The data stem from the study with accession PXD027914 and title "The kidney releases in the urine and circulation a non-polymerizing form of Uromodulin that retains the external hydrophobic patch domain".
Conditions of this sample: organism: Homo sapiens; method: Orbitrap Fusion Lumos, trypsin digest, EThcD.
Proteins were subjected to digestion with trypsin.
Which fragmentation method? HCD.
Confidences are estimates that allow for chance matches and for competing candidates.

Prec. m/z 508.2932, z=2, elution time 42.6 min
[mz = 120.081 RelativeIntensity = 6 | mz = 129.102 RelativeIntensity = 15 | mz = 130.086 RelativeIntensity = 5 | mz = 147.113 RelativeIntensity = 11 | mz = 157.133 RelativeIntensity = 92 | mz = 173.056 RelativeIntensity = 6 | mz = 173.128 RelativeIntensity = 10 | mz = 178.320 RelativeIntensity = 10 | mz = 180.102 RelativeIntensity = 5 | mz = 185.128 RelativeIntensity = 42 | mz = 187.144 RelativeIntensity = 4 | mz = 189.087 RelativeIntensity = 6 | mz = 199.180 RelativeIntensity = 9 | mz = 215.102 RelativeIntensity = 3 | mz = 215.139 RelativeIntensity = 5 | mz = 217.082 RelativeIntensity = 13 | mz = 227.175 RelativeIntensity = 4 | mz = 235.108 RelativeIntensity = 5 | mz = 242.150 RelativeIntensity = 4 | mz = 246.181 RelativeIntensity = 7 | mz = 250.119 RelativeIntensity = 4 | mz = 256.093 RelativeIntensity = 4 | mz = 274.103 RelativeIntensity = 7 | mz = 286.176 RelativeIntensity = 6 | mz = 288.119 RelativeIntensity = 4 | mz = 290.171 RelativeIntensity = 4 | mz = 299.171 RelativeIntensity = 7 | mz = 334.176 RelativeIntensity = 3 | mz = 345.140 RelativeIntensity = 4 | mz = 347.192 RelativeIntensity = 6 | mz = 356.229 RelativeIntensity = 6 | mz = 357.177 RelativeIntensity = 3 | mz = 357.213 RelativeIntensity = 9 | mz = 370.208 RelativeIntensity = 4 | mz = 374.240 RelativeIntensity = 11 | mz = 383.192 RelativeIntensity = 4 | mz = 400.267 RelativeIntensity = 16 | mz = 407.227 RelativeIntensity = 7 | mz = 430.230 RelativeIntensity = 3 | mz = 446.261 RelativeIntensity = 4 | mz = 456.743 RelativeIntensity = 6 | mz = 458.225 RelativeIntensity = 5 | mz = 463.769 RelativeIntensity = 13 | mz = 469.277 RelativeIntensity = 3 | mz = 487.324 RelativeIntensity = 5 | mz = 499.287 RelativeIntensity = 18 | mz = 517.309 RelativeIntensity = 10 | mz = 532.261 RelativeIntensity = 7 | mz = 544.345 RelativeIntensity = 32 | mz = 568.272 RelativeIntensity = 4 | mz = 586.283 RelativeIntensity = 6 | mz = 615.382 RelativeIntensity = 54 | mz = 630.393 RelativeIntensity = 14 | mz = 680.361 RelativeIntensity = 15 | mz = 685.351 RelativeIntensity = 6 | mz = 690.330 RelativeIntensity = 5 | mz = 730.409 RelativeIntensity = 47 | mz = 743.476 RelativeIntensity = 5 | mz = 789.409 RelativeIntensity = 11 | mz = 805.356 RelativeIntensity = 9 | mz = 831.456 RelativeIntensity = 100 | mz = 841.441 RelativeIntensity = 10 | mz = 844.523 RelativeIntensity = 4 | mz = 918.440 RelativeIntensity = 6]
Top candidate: ALTDAGIQVK
Probability correct: 99%
Other candidates: nothing close
Formula: C44H78N12O15
Share of listed intensity explained: 70%
Cleavages seen: 8 of 9
Measured neutral mass: 1014.572 Da
Fragment ions: 129.102: y1-H2O, 130.086: y1-NH3, 147.113: y1, 157.133: a2, 185.128: b2, 187.144: internal LT-CO, 189.087: internal TD-CO, 215.139: internal LT, 217.082: internal TD, 242.150: internal IQ, 246.181: y2, 286.176: b3, 288.119: internal TDA, 299.171: internal GIQ, 345.140: internal TDAG, 356.229: y3-H2O, 357.177: internal DAGI, 357.213: y3-NH3, 370.208: internal AGIQ, 374.240: y3, 383.192: b4-H2O, 407.227: y8-H2O 2+, 463.769: y9-H2O 2+, 487.324: y4, 499.287: parent-H2O 2+, 544.345: y5, 615.382: y6, 730.409: y7, 831.456: y8